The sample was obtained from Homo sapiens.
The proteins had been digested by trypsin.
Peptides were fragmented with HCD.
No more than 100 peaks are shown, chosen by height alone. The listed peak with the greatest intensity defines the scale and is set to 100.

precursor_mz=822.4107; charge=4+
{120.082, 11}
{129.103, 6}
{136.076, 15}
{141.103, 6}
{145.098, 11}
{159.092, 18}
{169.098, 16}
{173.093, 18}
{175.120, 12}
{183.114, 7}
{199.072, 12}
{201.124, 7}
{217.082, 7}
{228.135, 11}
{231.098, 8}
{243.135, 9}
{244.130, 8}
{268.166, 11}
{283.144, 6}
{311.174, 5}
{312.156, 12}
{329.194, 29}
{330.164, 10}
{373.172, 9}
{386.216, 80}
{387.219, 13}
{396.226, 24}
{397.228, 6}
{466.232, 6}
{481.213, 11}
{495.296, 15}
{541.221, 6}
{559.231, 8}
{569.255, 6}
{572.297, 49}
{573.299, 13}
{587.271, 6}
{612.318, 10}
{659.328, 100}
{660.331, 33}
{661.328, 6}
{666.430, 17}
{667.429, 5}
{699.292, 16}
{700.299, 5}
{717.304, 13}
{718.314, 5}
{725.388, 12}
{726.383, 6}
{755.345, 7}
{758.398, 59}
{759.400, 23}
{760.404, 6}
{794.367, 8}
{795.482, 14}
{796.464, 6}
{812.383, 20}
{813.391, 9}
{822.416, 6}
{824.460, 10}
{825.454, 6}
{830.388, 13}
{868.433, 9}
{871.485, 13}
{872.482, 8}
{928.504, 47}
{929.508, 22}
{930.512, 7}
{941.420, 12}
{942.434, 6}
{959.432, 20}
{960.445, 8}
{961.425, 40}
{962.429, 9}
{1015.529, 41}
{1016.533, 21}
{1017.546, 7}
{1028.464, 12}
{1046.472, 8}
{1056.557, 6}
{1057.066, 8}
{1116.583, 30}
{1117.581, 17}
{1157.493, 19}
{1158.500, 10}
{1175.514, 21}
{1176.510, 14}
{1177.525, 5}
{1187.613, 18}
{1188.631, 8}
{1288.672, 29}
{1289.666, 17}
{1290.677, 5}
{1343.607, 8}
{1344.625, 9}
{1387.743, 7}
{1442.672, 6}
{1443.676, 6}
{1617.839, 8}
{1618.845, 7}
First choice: TAAEGEGTLESEPAVQVTEVTATSGLVSWGPGR
P(correct): 99%
Molecular formula: C140H224N38O53; Calculated mass: 3285.6001 Da; Matched intensity: 80%; Precursor neutral mass: 3285.614 Da; Residues the ladder does not order: T1-A2, G5-E6, G7-T8, P13-A14, Q16-V17, T18-E19, P31-G32
Annotated peaks: 141.103 (int PA-CO), 145.098 (a2), 159.092 (imm W), 169.098 (int PA), 173.093 (b2), 175.120 (y1), 183.114 (int VT-H2O), 199.072 (int ES-H2O), 201.124 (int VT), 217.082 (int ES), 228.135 (int VQ), 231.098 (int TE), 243.135 (int LE), 244.130 (b3), 268.166 (int PAV), 329.194 (y3), 330.164 (y6++), 373.172 (b4), 386.216 (y4), 387.219 (y4 isotope), 396.226 (int PAVQ), 397.228 (int PAVQ isotope), 495.296 (int PAVQV), 541.221 (b6-H2O), 559.231 (b6), 572.297 (y5), 573.299 (y5 isotope), 659.328 (y6), 660.331 (y6 isotope), 661.328 (y6 2nd isotope), 699.292 (b8-H2O), 700.299 (b8-H2O isotope), 717.304 (b8), 718.314 (b8 isotope), 758.398 (y7), 759.400 (y7 isotope), 760.404 (y7 2nd isotope), 812.383 (b9-H2O), 813.391 (b9-H2O isotope), 830.388 (b9), 871.485 (y8), 872.482 (y8 isotope), 928.504 (y9), 929.508 (y9 isotope), 930.512 (y9 2nd isotope), 941.420 (b10-H2O), 959.432 (b10), 1015.529 (y10), 1016.533 (y10 isotope), 1028.464 (b11-H2O), 1046.472 (b11), 1056.557 (y21++), 1057.066 (y21++ isotope), 1116.583 (y11), 1117.581 (y11 isotope), 1157.493 (b12-H2O), 1158.500 (b12-H2O isotope), 1175.514 (b12), 1176.510 (b12 isotope), 1187.613 (y12), 1288.672 (y13), 1289.666 (y13 isotope), 1290.677 (y13 2nd isotope), 1343.607 (b14), 1387.743 (y14), 1442.672 (b15), 1443.676 (b15 isotope), 1617.839 (y16), 1618.845 (y16 isotope)